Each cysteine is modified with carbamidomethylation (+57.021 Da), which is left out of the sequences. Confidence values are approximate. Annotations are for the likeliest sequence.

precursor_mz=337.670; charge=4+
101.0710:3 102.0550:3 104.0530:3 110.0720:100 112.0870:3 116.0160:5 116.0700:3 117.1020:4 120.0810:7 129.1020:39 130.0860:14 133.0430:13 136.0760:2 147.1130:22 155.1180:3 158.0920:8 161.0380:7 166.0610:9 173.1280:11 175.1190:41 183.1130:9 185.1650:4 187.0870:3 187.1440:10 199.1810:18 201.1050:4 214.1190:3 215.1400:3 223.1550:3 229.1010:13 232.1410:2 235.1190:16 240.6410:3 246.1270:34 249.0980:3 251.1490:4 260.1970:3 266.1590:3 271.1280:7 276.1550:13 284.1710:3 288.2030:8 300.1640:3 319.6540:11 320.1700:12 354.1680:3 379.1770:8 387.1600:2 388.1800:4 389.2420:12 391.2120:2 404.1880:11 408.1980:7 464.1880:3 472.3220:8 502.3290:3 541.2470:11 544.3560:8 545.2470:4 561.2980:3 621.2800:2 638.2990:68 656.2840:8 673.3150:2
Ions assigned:
175.1190 → y1 +R
404.1880 → y3 +ND
541.2470 → y4 +H
271.1280 → y4^2
638.2990 → y5 +P
319.6540 → y5^2
388.1800 → y6^2 +H
158.0920 → y1-17
387.1600 → y3-17
621.2800 → y5-17
379.1770 → y6-18^2
223.1550 → internal LH-28
235.1190 → internal HP
251.1490 → internal LH
464.1880 → internal PHND
110.0720 → immonium H
112.0870 → immonium R-17
133.0430 → immonium C(cam)
Putative IDs:
1) VCISLHPHNDR (0.99)
Theoretical neutral mass: 1346.6514 Da | Bonds covered: 5 of 10 | From protein: 2-isopropylmalate synthase (leu-4, Q7SFM2) | Neutral mass: 1346.651 Da

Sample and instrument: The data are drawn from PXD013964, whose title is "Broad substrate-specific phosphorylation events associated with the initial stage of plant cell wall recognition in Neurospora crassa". The biological material was derived from Neurospora crassa. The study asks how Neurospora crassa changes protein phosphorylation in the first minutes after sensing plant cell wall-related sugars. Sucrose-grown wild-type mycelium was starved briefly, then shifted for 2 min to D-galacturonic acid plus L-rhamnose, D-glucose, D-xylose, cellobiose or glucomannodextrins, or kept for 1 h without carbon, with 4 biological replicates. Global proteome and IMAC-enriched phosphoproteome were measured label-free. The sample: strain: FGSC 2489; genotype: wild type; medium: Vogel's salts, pre-grown on 2% sucrose; treatment: glucomannodextrins; dose: 2 mM; time: 2 minute. Proteolytic enzyme: trypsin. The instrument was Q Exactive.